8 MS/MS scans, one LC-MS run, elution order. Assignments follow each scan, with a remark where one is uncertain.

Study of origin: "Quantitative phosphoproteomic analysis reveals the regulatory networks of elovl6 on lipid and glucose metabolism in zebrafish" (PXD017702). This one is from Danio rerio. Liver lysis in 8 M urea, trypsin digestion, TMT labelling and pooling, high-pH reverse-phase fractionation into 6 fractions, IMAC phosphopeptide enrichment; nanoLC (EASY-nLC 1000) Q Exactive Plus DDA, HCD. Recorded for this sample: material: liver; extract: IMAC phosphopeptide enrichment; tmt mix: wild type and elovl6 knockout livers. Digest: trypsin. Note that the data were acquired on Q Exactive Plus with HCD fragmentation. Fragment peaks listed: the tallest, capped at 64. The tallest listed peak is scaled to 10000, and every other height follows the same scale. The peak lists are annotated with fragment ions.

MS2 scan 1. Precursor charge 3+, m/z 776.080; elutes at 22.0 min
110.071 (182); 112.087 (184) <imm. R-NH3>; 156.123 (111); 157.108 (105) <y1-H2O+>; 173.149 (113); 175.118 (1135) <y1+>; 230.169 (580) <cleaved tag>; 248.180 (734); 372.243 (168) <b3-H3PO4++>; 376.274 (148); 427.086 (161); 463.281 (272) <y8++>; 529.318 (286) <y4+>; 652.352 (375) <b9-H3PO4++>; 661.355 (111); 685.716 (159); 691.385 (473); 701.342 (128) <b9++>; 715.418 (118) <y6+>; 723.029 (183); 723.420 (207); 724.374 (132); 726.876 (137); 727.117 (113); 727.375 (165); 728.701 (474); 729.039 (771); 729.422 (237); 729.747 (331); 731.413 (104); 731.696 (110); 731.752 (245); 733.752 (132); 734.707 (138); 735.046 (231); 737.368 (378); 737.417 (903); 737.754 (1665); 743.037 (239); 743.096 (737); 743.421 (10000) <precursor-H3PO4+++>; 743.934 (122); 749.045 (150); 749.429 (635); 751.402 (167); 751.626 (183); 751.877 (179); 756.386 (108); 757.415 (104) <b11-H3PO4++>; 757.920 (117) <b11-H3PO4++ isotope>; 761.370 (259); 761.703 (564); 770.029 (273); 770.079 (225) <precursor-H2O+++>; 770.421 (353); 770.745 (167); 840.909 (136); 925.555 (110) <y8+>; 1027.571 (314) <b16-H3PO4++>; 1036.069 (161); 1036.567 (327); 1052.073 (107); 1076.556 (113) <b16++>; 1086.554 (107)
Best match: (tmt)-SK(tmt)S(ph)QSSGSNPISVPTRR
Posterior probability: 45%
Runners-up: (tmt)-S(ph)K(tmt)SQSSGSNPISVPTRR, probability 30%; (tmt)-SK(tmt)SQS(ph)SGSNPISVPTRR, probability 5%

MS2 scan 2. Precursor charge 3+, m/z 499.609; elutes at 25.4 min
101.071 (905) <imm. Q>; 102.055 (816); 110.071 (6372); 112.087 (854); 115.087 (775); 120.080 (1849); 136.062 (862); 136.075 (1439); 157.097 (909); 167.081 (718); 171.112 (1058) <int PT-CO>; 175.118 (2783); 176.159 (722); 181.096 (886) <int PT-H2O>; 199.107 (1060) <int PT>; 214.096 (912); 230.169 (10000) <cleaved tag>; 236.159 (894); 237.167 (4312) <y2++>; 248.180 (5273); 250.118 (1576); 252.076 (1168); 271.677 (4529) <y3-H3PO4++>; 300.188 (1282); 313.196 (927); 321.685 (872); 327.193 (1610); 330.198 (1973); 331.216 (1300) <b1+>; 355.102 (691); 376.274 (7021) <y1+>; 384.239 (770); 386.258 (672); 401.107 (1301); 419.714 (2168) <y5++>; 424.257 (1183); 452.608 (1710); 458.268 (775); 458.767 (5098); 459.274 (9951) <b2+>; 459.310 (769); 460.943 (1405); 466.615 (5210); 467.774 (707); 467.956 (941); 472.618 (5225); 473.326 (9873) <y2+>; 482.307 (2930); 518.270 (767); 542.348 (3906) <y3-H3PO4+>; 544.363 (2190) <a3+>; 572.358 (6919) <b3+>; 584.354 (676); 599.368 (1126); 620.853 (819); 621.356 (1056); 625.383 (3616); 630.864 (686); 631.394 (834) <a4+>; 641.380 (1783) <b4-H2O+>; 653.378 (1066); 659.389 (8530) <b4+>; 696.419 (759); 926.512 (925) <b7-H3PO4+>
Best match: (tmt)-TQISPTS(ph)PK(tmt)
Posterior probability: 99%
Backbone bonds with an ion: 6 of 8 | From protein: Protein capicua homolog isoform X1 (cica, A0A8M1RP12)

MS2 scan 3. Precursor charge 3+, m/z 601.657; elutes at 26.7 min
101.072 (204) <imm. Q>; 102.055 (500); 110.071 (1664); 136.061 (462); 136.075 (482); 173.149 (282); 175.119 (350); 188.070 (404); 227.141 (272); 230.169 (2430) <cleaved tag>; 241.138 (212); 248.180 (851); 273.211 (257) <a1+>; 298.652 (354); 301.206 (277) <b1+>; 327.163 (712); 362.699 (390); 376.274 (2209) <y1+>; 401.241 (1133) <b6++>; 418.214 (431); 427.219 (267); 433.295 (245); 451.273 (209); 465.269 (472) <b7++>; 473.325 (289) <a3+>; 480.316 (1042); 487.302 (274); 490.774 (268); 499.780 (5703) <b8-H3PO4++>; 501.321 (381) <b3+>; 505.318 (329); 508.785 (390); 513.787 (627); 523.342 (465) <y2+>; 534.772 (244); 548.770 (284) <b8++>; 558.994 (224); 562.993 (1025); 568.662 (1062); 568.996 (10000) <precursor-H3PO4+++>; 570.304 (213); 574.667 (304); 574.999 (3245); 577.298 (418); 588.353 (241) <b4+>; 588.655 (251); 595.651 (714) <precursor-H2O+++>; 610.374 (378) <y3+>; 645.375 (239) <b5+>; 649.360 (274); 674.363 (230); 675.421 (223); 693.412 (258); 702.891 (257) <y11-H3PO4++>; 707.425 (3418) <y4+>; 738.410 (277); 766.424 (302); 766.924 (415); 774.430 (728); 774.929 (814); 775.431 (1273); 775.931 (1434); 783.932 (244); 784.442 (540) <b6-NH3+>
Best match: (tmt)-ASLSGRQS(ph)PSFK(tmt)
Posterior probability: 99%
Backbone bonds with an ion: 10 of 11 | From protein: Serine/threonine-protein phosphatase 4 regulatory subunit 3 (smek1, Q5SP90)

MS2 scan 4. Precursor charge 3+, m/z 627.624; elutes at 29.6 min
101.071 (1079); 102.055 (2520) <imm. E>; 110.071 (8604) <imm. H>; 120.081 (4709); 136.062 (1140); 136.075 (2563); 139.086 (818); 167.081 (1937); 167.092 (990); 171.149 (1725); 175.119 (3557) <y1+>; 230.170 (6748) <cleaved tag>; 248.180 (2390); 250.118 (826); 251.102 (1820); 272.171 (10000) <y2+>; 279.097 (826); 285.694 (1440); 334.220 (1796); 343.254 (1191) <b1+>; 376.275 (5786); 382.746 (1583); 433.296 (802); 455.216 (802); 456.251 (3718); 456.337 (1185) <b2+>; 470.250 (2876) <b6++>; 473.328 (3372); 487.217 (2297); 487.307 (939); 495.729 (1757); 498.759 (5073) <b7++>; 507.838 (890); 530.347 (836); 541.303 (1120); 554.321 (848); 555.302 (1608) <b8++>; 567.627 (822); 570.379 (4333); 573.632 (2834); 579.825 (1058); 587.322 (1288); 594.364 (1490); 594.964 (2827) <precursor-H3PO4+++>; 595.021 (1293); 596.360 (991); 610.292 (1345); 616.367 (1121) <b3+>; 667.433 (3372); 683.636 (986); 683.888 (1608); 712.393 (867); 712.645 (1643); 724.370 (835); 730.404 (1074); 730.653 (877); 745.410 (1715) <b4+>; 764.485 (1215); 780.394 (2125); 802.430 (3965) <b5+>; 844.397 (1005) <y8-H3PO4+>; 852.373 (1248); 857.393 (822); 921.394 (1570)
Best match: (tmt)-LLC(cam)EGHGLM(ox)ADS(ph)PR
Posterior probability: 99%
Backbone bonds with an ion: 10 of 13 | From protein: SAM and SH3 domain-containing protein 1a isoform X1 (sash1a, A0AC58I375)

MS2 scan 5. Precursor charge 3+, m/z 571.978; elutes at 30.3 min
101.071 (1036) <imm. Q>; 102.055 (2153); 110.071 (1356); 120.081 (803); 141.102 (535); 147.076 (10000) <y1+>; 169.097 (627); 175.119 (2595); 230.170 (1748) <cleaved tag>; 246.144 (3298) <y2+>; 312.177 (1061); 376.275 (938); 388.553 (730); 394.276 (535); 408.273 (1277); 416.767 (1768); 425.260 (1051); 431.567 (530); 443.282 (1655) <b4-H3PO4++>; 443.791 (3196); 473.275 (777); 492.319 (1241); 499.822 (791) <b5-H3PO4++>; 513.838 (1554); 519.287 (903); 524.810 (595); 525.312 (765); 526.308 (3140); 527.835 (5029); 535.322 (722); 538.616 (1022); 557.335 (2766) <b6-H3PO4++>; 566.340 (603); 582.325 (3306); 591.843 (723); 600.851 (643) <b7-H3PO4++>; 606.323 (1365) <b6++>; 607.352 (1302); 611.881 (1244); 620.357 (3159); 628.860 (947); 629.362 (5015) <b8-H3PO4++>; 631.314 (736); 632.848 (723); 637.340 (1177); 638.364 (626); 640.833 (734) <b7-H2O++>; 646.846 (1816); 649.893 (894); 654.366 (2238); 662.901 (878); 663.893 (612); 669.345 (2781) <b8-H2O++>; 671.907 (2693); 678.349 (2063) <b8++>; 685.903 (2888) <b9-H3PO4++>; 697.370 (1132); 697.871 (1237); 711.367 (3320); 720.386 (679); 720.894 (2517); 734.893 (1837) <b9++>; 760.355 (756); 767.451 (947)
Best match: (tmt)-K(tmt)QTS(ph)IDSGIVQ
Posterior probability: 80%
Runners-up: (tmt)-K(tmt)QT(ph)SIDSGIVQ, probability 20%
From protein: Dedicator of cytokinesis protein 1 isoform X1 (dock1, A0AC58GW59)

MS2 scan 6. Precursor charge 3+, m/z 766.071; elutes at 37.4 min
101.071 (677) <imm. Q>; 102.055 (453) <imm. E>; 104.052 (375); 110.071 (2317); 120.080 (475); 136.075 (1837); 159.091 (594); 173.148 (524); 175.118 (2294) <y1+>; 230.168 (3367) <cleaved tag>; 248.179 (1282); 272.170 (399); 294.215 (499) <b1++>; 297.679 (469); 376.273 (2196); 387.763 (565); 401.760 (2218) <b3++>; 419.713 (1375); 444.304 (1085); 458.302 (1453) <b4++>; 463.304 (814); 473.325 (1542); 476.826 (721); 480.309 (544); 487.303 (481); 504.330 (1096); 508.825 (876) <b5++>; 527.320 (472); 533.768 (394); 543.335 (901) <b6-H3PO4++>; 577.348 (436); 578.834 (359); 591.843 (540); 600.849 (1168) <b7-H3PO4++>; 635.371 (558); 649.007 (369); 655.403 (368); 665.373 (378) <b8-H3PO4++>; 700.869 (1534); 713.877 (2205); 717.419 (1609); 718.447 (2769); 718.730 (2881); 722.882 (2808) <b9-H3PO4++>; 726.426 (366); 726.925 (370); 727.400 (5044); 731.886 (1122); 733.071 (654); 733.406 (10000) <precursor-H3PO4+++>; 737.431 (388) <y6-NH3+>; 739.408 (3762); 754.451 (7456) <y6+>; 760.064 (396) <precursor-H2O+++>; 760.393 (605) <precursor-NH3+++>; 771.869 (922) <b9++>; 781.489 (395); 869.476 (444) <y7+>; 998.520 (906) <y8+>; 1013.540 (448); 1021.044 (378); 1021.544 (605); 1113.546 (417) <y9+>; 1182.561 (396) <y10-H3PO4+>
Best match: (tmt)-K(tmt)SQLTS(ph)DEDPLQQLR
Posterior probability: 98%
Backbone bonds with an ion: 9 of 14 | From protein: Si:ch211-288g17.4 (si:ch211-288g17.4, F6NMD4)

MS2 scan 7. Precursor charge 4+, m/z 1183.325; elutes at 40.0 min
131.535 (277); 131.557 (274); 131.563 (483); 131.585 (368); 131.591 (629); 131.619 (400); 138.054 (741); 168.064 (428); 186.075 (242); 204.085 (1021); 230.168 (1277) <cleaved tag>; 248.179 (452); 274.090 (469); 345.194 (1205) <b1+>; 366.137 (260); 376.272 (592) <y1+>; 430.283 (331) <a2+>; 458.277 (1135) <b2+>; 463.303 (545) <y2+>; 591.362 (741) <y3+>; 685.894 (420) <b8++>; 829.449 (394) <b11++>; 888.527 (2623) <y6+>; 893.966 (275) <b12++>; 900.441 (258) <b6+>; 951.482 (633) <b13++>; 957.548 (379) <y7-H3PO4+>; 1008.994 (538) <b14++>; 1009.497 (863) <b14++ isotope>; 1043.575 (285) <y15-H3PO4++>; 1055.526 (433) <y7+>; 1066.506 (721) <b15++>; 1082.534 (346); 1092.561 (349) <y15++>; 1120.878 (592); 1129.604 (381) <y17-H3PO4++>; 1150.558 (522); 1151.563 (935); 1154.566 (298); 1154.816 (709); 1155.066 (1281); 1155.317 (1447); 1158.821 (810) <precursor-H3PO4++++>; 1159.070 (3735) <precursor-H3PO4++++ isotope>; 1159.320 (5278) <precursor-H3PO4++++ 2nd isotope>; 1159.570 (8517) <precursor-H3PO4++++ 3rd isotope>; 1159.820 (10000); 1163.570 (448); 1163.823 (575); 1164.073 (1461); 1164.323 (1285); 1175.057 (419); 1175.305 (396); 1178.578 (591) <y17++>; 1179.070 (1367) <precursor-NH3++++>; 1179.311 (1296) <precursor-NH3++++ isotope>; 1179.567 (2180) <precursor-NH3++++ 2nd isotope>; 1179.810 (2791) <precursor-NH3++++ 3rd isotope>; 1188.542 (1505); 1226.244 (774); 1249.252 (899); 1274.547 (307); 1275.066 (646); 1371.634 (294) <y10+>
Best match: (tmt)-DIPSEEIK(tmt)TGEEDDDENGDNLLK(tmt)DSNDS(ph)PSIQSK(tmt)
Posterior probability: 98%
Backbone bonds with an ion: 17 of 33 | From protein: THO complex subunit 1 (thoc1, Q7SYB2)

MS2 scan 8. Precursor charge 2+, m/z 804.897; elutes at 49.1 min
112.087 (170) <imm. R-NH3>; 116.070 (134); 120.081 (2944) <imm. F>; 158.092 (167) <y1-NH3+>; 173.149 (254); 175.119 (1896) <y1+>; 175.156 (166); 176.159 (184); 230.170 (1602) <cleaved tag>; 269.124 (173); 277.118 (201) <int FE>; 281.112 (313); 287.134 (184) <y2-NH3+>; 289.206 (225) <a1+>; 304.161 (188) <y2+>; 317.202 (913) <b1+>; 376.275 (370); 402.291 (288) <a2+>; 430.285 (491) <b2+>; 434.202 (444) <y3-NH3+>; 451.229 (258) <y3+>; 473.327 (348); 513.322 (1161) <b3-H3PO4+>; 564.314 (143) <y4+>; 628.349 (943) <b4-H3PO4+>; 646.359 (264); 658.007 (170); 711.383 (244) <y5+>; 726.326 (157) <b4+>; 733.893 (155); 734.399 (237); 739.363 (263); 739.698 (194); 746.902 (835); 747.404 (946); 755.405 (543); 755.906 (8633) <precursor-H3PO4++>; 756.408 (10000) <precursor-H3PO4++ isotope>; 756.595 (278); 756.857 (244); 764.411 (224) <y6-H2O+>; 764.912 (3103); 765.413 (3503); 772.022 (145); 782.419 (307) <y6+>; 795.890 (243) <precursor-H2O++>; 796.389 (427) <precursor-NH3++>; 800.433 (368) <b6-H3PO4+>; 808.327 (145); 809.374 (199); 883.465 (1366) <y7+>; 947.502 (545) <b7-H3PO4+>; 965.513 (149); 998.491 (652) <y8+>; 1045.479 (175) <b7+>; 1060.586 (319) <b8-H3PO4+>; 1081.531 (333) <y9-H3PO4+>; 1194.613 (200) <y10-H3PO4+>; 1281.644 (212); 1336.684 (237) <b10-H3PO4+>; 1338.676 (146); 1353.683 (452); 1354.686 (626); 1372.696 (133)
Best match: (tmt)-SLT(ph)DTAFIFER
Posterior probability: 99%
Backbone bonds with an ion: 10 of 10 | From protein: Drebrin-like protein A isoform X1 (si:dkey-40c11.2, F1QWF1)